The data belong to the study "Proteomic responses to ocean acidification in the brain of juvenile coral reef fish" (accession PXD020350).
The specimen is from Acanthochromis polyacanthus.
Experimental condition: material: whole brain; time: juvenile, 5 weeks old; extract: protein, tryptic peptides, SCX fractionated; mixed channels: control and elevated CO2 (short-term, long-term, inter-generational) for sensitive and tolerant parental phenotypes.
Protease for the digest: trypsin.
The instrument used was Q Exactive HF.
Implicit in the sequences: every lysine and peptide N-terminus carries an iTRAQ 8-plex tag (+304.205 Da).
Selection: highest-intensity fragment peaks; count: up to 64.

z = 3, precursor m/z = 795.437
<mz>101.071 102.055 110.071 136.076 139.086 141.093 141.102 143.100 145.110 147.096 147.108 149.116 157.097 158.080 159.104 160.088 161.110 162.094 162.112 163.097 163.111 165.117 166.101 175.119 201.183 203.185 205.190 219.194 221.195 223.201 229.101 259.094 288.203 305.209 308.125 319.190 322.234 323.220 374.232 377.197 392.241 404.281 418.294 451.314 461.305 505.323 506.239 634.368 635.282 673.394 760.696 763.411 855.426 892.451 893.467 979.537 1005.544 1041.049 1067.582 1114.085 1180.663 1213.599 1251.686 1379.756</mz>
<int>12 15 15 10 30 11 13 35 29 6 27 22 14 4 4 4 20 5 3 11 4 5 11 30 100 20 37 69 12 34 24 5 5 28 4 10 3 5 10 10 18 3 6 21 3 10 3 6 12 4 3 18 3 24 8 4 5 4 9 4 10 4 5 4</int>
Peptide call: SLEEEIQALKEEMAR (99%)
Modified residues: only the fixed ones
Formula: C88[13C]14H174N26[15N]2O34S
Calculated monoisotopic mass: 2383.2878 Da
Backbone bonds with an ion: 13 of 14
Matched peaks: Q immonium (101.071) | E immonium (102.055) | y1 (175.119) | y3 (377.197) | b1 (392.241) | b2 (505.323) | y4 (506.239) | b3 (634.368) | y5 (635.282) | b4 (763.411) | b5 (892.451) | b6 (1005.544) | y6 (1067.582) | y7 (1180.663) | y8 (1251.686) | y9 (1379.756)